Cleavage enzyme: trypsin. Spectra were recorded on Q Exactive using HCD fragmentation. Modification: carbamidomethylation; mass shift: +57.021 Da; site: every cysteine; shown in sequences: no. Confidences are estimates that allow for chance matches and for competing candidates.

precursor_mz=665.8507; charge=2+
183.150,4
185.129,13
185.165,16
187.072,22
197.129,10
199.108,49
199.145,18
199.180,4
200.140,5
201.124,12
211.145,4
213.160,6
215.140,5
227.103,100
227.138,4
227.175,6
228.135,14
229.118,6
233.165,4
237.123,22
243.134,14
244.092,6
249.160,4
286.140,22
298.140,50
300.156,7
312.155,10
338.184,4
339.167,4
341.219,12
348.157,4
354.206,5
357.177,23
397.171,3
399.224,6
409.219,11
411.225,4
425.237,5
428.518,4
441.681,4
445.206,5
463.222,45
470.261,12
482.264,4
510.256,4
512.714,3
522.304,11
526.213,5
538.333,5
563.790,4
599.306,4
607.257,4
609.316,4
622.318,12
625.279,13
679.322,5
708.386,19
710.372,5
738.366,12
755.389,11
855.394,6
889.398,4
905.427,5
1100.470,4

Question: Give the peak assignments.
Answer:
237.123 → y2 +AF
463.222 → y4 +PE
187.072 → b2 +GE
286.140 → b3 +V
399.224 → b4 +L
755.389 → b7 +ENL
348.157 → y3-H2O
445.206 → y4-H2O
510.256 → b5-H2O
625.279 → b6-NH3
738.366 → b7-NH3
298.140 → PEA internal
339.167 → LEN-H2O internal
341.219 → NLI internal
357.177 → LEN internal
411.225 → IPEA internal
470.261 → LENL internal

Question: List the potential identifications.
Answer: GEVLENLIPEAF
P(correct): 99%
Alternative assignments: -

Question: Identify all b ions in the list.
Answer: b2, b3, b4 and b7.

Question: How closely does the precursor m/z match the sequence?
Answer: The calculated m/z comes out at 665.8481, for an error of +3.9 ppm.

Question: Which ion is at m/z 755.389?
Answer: The ion observed at m/z 755.389 is b7. It represents the first 7 residues (GEVLENL), charge 1+.

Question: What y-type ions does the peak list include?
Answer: y2 and y4.